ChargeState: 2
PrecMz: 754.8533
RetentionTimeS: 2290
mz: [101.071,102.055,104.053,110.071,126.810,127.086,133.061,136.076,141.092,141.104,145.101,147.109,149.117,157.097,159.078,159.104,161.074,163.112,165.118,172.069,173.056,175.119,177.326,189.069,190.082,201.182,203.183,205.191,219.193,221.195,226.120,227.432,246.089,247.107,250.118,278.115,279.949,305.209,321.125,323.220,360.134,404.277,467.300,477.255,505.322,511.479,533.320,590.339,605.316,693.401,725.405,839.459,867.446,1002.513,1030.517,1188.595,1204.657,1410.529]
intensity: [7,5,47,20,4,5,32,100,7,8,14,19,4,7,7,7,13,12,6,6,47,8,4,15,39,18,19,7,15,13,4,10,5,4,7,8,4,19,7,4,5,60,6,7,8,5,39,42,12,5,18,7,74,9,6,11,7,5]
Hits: {"(itraq8)-VEGYNYTGMGN": "almost certain, 99%"}
Formula: C58[13C]7H97N16[15N]O22S
Theoretical neutral mass: 1507.6920 Da
Precursor mass error: +0.0 ppm
Share of listed intensity explained: 67%
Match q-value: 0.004
Observed mass: 1507.692 Da
Termini: one end was not made by the enzyme
Residues the ladder does not order: Y4-N5, T7-G8
Annotated peaks:
- 102.06: imm E
- 104.05: imm M
- 133.06: y1
- 136.08: imm Y
- 159.08: internal TG
- 161.07: internal GM-CO
- 173.06: y2-NH3
- 189.07: internal GM
- 190.08: y2
- 246.09: internal GMG
- 250.12: internal YN-CO
- 278.12: internal YN
- 305.21: intact tag
- 321.13: y3
- 360.13: y4-H2O
- 404.28: b1
- 505.32: a2
- 533.32: b2
- 590.34: b3
- 839.46: a5
- 867.45: b5
- 1002.51: a6
- 1030.52: b6
- 1188.60: b8

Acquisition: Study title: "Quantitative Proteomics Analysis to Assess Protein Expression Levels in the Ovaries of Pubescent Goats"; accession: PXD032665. Organism(s): Capra hircus. The sample: strain: Anhui white goat; material: ovary; itraq mix: prepubertal and pubertal ovaries. The protease used was trypsin. The instrument was Q Exactive HF.